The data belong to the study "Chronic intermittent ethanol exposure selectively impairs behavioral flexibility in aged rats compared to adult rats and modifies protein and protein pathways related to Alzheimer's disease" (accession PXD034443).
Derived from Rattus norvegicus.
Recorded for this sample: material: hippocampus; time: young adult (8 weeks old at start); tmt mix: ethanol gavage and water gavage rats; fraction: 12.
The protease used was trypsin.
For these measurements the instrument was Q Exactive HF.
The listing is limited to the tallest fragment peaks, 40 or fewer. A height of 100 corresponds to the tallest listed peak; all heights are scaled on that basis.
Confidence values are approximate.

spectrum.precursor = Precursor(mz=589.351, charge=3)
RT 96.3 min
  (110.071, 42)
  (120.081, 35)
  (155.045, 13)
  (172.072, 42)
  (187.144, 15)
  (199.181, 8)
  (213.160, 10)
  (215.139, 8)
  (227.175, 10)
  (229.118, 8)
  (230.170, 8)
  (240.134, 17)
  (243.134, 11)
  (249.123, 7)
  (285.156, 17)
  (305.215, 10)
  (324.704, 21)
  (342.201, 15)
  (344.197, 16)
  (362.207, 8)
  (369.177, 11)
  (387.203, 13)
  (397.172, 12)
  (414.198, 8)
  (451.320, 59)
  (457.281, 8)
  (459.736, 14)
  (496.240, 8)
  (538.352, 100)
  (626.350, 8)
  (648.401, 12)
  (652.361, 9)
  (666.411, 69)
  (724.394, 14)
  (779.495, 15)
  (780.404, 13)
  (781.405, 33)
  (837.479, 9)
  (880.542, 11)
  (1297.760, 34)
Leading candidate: GNLEVLLFTIQSK[TMTpro], probability 99%
Modifications: a TMTpro tag on K13; Formula: C75[13C]7H137N17[15N]2O23; Monoisotopic mass: 1765.0310 Da; Explained intensity: 71%; Backbone bonds with an ion: 9 of 12; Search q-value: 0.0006; Precursor neutral mass: 1765.031 Da
Identified fragments:
  (110.071, 42) ?
  (120.081, 35) imm F
  (155.045, 13) b2-NH3
  (172.072, 42) b2
  (187.144, 15) int TI-CO
  (199.181, 8) int LL-CO
  (213.160, 10) int VL
  (215.139, 8) int TI
  (227.175, 10) int LL
  (229.118, 8) int EV
  (230.170, 8) ?
  (240.134, 17) ?
  (243.134, 11) int LE
  (249.123, 7) int FT
  (285.156, 17) b3
  (305.215, 10) cleaved tag
  (324.704, 21) y3-H2O 2+
  (342.201, 15) int LEV
  (344.197, 16) int LFT-H2O
  (362.207, 8) int LFT
  (369.177, 11) ?
  (387.203, 13) ?
  (397.172, 12) b4-NH3
  (414.198, 8) b4
  (451.320, 59) y1
  (457.281, 8) ?
  (459.736, 14) ?
  (496.240, 8) b5-NH3
  (538.352, 100) y2
  (626.350, 8) b6
  (648.401, 12) y3-H2O
  (652.361, 9) ?
  (666.411, 69) y3
  (724.394, 14) ?
  (779.495, 15) y4
  (780.404, 13) ?
  (781.405, 33) ?
  (837.479, 9) ?
  (880.542, 11) y5
  (1297.760, 34) ?